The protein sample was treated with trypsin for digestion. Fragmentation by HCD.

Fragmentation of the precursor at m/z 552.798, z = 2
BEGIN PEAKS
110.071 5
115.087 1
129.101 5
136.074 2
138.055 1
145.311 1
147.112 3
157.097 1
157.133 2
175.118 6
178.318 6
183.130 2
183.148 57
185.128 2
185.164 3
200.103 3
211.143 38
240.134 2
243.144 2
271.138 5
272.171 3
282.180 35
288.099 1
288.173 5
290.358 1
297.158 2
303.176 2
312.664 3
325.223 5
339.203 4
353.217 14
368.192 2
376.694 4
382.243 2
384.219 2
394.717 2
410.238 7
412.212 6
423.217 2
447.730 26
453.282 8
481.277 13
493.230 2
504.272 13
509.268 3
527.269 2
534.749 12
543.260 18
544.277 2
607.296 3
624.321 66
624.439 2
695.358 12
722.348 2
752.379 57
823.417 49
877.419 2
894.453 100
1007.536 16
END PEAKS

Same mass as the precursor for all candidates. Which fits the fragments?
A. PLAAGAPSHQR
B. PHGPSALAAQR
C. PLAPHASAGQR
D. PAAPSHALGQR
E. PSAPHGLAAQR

Best fit: A
Tally of matched b and y ions: 19 for A, 4 for B, 10 for C, 5 for D and 4 for E.

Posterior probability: 99%
Explained peaks: immonium H = 110.07 | LA-CO internal = 157.13 | y1 = 175.12 | a2 = 183.15 | LA internal = 185.13 | AAG internal = 200.10 | b2 = 211.14 | AAGA internal = 271.14 | b3 = 282.18 | AGAP internal = 297.16 | y2 = 303.18 | y5^2 = 312.66 | a4 = 325.22 | b4 = 353.22 | y7^2 = 376.69 | a5 = 382.24 | b5 = 410.24 | y8^2 = 412.21 | y9^2 = 447.73 | a6 = 453.28 | b6 = 481.28 | y10^2 = 504.27 | y4 = 527.27 | y5-NH3 = 607.30 | y5 = 624.32 | y6 = 695.36 | y7 = 752.38 | y8 = 823.42 | y9-NH3 = 877.42 | y9 = 894.45 | y10 = 1007.54